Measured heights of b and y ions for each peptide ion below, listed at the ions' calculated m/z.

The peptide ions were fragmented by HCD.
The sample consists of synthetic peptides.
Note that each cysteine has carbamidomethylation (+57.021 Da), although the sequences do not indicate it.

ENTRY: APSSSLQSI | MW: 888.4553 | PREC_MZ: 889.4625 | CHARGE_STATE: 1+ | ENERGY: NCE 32
| m/e | rel_int | label |
| ----- | ----- | ----- |
| 818.425 | 27 | y8 |
| 758.368 | 29 | b8 |
| 721.373 | 2 | y7 |
| 671.336 | 100 | b7 |
| 634.341 | 4 | y6 |
| 547.309 | 2 | y5 |
| 543.277 | 91 | b6 |
| 460.277 | 8 | y4 |
| 430.193 | 64 | b5 |
| 347.193 | 34 | y3 |
| 343.161 | 38 | b4 |
| 256.129 | 35 | b3 |
| 219.134 | 5 | y2 |
| 169.097 | 39 | b2 |
| 132.102 | 14 | y1 |

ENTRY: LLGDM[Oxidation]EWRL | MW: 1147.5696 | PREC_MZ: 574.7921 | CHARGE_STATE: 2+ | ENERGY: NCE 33
| m/e | rel_int | label |
| ----- | ----- | ----- |
| 1035.493 | 14 | y8 |
| 922.409 | 100 | y7 |
| 865.387 | 9 | y6 |
| 750.360 | 14 | y5 |
| 603.325 | 10 | y4 |
| 518.250 | 11 | y8 2+ |
| 509.245 | 1 | b8 2+ |
| 474.282 | 17 | y3 |
| 461.708 | 2 | y7 2+ |
| 433.197 | 3 | y6 2+ |
| 375.684 | 2 | y5 2+ |
| 288.203 | 8 | y2 |
| 284.197 | 2 | b3 |
| 227.175 | 17 | b2 |
| 132.102 | 4 | y1 |

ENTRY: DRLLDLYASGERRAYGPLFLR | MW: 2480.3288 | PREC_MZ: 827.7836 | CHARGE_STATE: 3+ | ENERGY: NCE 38
| m/e | rel_int | label |
| ----- | ----- | ----- |
| 1233.611 | 6 | b11 |
| 1154.116 | 3 | b20 2+ |
| 1105.608 | 5 | y19 2+ |
| 1097.574 | 12 | b19 2+ |
| 1092.631 | 4 | y9 |
| 992.524 | 6 | y17 2+ |
| 967.498 | 3 | b17 2+ |
| 960.515 | 4 | b8 |
| 936.530 | 21 | y8 |
| 935.010 | 23 | y16 2+ |
| 889.478 | 6 | b7 |
| 878.468 | 6 | y15 2+ |
| 865.493 | 9 | y7 |
| 796.936 | 3 | y14 2+ |
| 773.410 | 4 | b13 2+ |
| 761.418 | 3 | y13 2+ |
| 726.414 | 11 | b6 |
| 702.430 | 9 | y6 |
| 695.360 | 8 | b12 2+ |
| 645.408 | 5 | y5 |
| 624.870 | 32 | y10 2+ |
| 613.330 | 67 | b5 |
| 546.819 | 19 | y9 2+ |
| 498.303 | 20 | b4 |
| 445.243 | 2 | b7 2+ |
| 435.271 | 5 | y3 |
| 385.219 | 4 | b3 |
| 288.203 | 10 | y2 |
| 272.135 | 23 | b2 |
| 175.119 | 100 | y1 |

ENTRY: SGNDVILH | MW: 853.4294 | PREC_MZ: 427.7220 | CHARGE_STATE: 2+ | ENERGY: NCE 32
| m/e | rel_int | label |
| ----- | ----- | ----- |
| 767.405 | 4 | y7 |
| 710.383 | 7 | y6 |
| 596.340 | 14 | y5 |
| 481.313 | 15 | y4 |
| 473.199 | 1 | b5 |
| 382.245 | 35 | y3 |
| 374.131 | 9 | b4 |
| 269.161 | 61 | y2 |
| 259.104 | 6 | b3 |
| 156.077 | 100 | y1 |
| 145.061 | 27 | b2 |

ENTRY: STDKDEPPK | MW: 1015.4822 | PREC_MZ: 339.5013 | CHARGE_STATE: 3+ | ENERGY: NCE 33
| m/e | rel_int | label |
| ----- | ----- | ----- |
| 713.383 | 7 | y6 |
| 676.278 | 2 | b6 |
| 585.288 | 20 | y5 |
| 547.236 | 3 | b5 |
| 470.261 | 5 | y4 |
| 414.709 | 5 | y7 2+ |
| 357.195 | 7 | y6 2+ |
| 341.218 | 100 | y3 |
| 244.166 | 94 | y2 |
| 189.087 | 13 | b2 |
| 171.113 | 7 | y3 2+ |
| 147.113 | 33 | y1 |

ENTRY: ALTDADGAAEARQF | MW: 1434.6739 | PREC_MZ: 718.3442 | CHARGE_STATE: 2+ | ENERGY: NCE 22
| m/e | rel_int | label |
| ----- | ----- | ----- |
| 1270.602 | 2 | b13 |
| 1251.560 | 26 | y12 |
| 1150.512 | 26 | y11 |
| 1142.544 | 18 | b12 |
| 1035.485 | 26 | y10 |
| 986.443 | 10 | b11 |
| 964.448 | 69 | y9 |
| 915.405 | 18 | b10 |
| 849.421 | 69 | y8 |
| 792.400 | 24 | y7 |
| 786.363 | 21 | b9 |
| 721.363 | 98 | y6 |
| 715.326 | 41 | b8 |
| 682.826 | 10 | y13 2+ |
| 650.326 | 59 | y5 |
| 644.289 | 13 | b7 |
| 635.805 | 42 | b13 2+ |
| 626.284 | 100 | y12 2+ |
| 587.267 | 38 | b6 |
| 575.760 | 2 | y11 2+ |
| 571.775 | 8 | b12 2+ |
| 521.283 | 63 | y4 |
| 518.246 | 5 | y10 2+ |
| 472.240 | 39 | b5 |
| 450.246 | 38 | y3 |
| 401.203 | 25 | b4 |
| 294.145 | 24 | y2 |
| 286.176 | 32 | b3 |
| 185.128 | 52 | b2 |
| 166.086 | 3 | y1 |

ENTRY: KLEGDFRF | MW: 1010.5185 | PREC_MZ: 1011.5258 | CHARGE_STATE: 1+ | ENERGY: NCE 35
| m/e | rel_int | label |
| ----- | ----- | ----- |
| 883.431 | 2 | y7 |
| 846.447 | 9 | b7 |
| 690.346 | 3 | b6 |
| 641.304 | 18 | y5 |
| 584.283 | 1 | y4 |
| 543.277 | 7 | b5 |
| 469.256 | 100 | y3 |
| 428.250 | 2 | b4 |
| 371.229 | 3 | b3 |
| 322.187 | 31 | y2 |
| 242.186 | 1 | b2 |

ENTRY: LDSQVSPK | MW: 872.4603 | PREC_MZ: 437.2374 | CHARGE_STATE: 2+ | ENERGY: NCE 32
| m/e | rel_int | label |
| ----- | ----- | ----- |
| 760.384 | 92 | y7 |
| 645.357 | 100 | y6 |
| 558.325 | 6 | y5 |
| 430.266 | 23 | y4 |
| 331.198 | 54 | y3 |
| 244.166 | 76 | y2 |
| 229.118 | 43 | b2 |
| 147.113 | 27 | y1 |

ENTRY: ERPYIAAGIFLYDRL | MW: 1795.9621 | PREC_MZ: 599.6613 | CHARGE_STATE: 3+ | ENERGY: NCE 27
| m/e | rel_int | label |
| ----- | ----- | ----- |
| 1118.599 | 14 | b10 |
| 1067.588 | 7 | y9 |
| 996.551 | 13 | y8 |
| 971.531 | 57 | b9 |
| 939.530 | 29 | y7 |
| 858.447 | 91 | b8 |
| 833.441 | 7 | b14 2+ |
| 826.446 | 92 | y6 |
| 801.425 | 12 | b7 |
| 730.388 | 22 | b6 |
| 679.377 | 65 | y5 |
| 659.351 | 23 | b5 |
| 566.293 | 100 | y4 |
| 559.803 | 8 | b10 2+ |
| 546.267 | 12 | b4 |
| 486.269 | 17 | b9 2+ |
| 429.727 | 24 | b8 2+ |
| 413.727 | 14 | y6 2+ |
| 403.230 | 12 | y3 |
| 401.216 | 13 | b7 2+ |
| 365.698 | 12 | b6 2+ |
| 340.192 | 5 | y5 2+ |
| 288.203 | 9 | y2 |
| 132.102 | 29 | y1 |

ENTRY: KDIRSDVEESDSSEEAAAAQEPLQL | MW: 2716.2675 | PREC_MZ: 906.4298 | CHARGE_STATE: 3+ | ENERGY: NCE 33
| m/e | rel_int | label |
| ----- | ----- | ----- |
| 1274.586 | 16 | b11 |
| 1237.580 | 16 | y23 2+ |
| 1173.022 | 4 | b22 2+ |
| 1072.527 | 20 | b9 |
| 1059.975 | 20 | b20 2+ |
| 995.945 | 32 | b19 2+ |
| 960.427 | 60 | b18 2+ |
| 943.484 | 24 | b8 |
| 924.908 | 76 | b17 2+ |
| 889.390 | 88 | b16 2+ |
| 853.871 | 76 | b15 2+ |
| 814.442 | 20 | b7 |
| 789.350 | 44 | b14 2+ |
| 727.398 | 12 | y6 |
| 724.829 | 20 | b13 2+ |
| 715.373 | 24 | b6 |
| 681.313 | 20 | b12 2+ |
| 637.797 | 28 | b11 2+ |
| 536.767 | 12 | b9 2+ |
| 513.314 | 8 | b4 |
| 470.297 | 88 | y4 |
| 373.245 | 12 | y3 |
| 357.213 | 16 | b3 |
| 260.160 | 100 | y2 |
| 244.129 | 28 | b2 |
| 132.102 | 28 | y1 |

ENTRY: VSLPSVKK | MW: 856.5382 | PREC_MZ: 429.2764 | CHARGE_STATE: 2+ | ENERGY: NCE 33
| m/e | rel_int | label |
| ----- | ----- | ----- |
| 758.477 | 40 | y7 |
| 671.445 | 21 | y6 |
| 558.361 | 100 | y5 |
| 484.277 | 1 | b5 |
| 461.308 | 11 | y4 |
| 397.245 | 3 | b4 |
| 374.276 | 8 | y3 |
| 336.226 | 4 | y6 2+ |
| 279.684 | 15 | y5 2+ |
| 275.208 | 21 | y2 |
| 187.108 | 20 | b2 |
| 147.113 | 11 | y1 |

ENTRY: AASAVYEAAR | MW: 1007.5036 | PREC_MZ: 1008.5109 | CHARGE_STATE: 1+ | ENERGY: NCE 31
| m/e | rel_int | label |
| ----- | ----- | ----- |
| 763.362 | 27 | b8 |
| 692.325 | 32 | b7 |
| 563.282 | 29 | b6 |
| 446.236 | 11 | y4 |
| 400.219 | 70 | b5 |
| 317.193 | 78 | y3 |
| 301.151 | 39 | b4 |
| 246.156 | 14 | y2 |
| 175.119 | 100 | y1 |